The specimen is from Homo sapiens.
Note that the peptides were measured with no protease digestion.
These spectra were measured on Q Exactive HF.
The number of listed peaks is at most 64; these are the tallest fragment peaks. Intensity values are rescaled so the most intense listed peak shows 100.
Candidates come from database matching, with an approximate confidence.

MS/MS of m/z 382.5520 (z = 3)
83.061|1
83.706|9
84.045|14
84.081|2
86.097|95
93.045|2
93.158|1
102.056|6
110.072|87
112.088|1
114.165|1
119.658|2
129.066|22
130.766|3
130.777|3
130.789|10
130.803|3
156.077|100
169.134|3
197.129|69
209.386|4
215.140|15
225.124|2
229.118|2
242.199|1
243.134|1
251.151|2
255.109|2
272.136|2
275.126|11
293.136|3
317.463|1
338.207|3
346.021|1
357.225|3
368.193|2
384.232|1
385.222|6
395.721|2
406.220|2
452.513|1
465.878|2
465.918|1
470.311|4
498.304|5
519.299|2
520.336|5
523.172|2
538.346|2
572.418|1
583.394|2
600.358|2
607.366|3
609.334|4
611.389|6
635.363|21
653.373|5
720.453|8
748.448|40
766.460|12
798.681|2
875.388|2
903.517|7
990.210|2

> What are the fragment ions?
156.077 is y1 +H | 293.136 is y2 +H | 406.220 is y3 +I | 519.299 is y4 +I | 338.207 is y5++ +R | 395.721 is y6++ +D | 903.517 is y7 +L | 243.134 is b2 +EI | 275.126 is y2-H2O | 225.124 is b2-H2O | 609.334 is b5-H2O | 102.056 is a1 | 215.140 is a2 | 229.118 is internal LD | 251.151 is internal IH | 272.136 is internal DR | 385.222 is internal LDR | 498.304 is internal ILDR | 520.336 is internal RIIH | 84.045 is imm(E-H2O) | 86.097 is imm(L/I) | 110.072 is imm(H) | 112.088 is imm(R-NH3)

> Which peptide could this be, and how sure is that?
- EILDRIIHH, almost certain, 99%

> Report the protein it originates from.
Sulfotransferase 1B1 (SULT1B1, O43704), residues 219 to 227.

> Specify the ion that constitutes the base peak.
m/z 156.077 is identified as y1, representing the last residue (H), charge 1+.